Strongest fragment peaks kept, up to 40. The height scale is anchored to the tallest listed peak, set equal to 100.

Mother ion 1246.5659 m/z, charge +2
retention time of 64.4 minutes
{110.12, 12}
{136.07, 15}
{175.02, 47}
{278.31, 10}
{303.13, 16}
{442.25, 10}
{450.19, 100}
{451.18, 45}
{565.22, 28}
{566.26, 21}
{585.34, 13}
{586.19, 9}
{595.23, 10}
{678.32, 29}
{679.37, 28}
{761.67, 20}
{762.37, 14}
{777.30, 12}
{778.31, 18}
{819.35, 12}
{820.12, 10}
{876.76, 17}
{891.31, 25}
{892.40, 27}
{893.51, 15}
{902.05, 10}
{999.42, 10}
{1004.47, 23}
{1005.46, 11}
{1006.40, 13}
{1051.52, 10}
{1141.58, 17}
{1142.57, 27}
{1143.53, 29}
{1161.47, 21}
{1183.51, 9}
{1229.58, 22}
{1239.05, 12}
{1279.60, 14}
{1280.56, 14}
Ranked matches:
1. GDYGGYQDDSGVHHLNVLDFQR (99%)
Modifications: none; Calculated mass: 2491.1153 Da; Precursor mass error: +0.8 ppm; Matched intensity: 44%; Cleavages seen: 10 of 21; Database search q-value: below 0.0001
Fragment annotation:
{110.12, 12} [imm. H]
{136.07, 15} [imm. Y]
{175.02, 47} [y1]
{278.31, 10} [?]
{303.13, 16} [y2]
{442.25, 10} [?]
{450.19, 100} [y3]
{451.18, 45} [?]
{565.22, 28} [y4]
{566.26, 21} [?]
{585.34, 13} [?]
{586.19, 9} [?]
{595.23, 10} [b6-H2O]
{678.32, 29} [y5]
{679.37, 28} [?]
{761.67, 20} [?]
{762.37, 14} [?]
{777.30, 12} [y6]
{778.31, 18} [?]
{819.35, 12} [y14²⁺]
{820.12, 10} [?]
{876.76, 17} [?]
{891.31, 25} [y7]
{892.40, 27} [?]
{893.51, 15} [?]
{902.05, 10} [?]
{999.42, 10} [?]
{1004.47, 23} [y8]
{1005.46, 11} [y8+i]
{1006.40, 13} [?]
{1051.52, 10} [?]
{1141.58, 17} [y9]
{1142.57, 27} [?]
{1143.53, 29} [?]
{1161.47, 21} [?]
{1183.51, 9} [?]
{1229.58, 22} [?]
{1239.05, 12} [?]
{1279.60, 14} [?]
{1280.56, 14} [?]

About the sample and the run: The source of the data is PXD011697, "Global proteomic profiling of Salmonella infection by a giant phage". Sample source (organism): Salmonella phage SPN3US. Experimental condition: material: cells; medium: M9CA medium with glucose. The digesting enzyme was trypsin. The peptides were measured on Orbitrap Fusion Lumos. Fragment tolerance: 0.5 m/z.